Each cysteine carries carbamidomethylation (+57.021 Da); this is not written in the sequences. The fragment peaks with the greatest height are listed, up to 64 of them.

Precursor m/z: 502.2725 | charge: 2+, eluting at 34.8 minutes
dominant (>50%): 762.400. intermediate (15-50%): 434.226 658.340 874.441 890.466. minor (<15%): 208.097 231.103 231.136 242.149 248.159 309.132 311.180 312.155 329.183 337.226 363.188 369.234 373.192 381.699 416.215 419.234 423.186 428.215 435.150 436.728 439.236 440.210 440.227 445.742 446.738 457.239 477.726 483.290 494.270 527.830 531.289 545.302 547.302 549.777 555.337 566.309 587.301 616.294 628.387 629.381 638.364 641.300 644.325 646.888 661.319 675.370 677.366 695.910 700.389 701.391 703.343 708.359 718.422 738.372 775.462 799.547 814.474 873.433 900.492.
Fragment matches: [(231.136, "y2-NH3"), (242.149, "b2"), (248.159, "y2"), (312.155, "b3-NH3"), (329.183, "b3"), (363.188, "y3"), (373.192, "y7-NH3^2"), (381.699, "y7^2"), (416.215, "y4-H2O"), (428.215, "int QLAD"), (434.226, "y4"), (436.728, "y8-H2O^2"), (439.236, "b4-H2O"), (440.210, "b4-NH3"), (457.239, "b4"), (547.302, "y5"), (658.340, "y6-NH3"), (675.370, "y6"), (738.372, "b7-H2O"), (762.400, "y7"), (873.433, "y8-NH3"), (890.466, "y8")]
Best candidate: LQSQLADTK (0.99)
Mods: none; Molecular formula: C42H74N12O16; Calculated monoisotopic mass: 1002.5346 Da; Error: -4.1 ppm; Matched intensity: 56%; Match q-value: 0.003; From protein: Myosin-10 (Myh10, Q61879); Position in protein: 1369-1377; Taxon: Mus musculus; Neutral mass: 1002.530 Da; Cleavage: one end was not made by the enzyme; Stretches of unproven order: T8-K9

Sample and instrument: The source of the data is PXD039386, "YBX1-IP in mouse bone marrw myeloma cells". Organism of origin: Mus musculus. Conditions of this sample: material: bone marrow myeloma cells; treatment: immunoprecipitation with anti-YBX1 antibody; extract: YBX1 immunoprecipitate, in-gel trypsin digest. The proteins underwent trypsin digestion. The spectra come from Q Exactive HF, and fragmentation was by CID.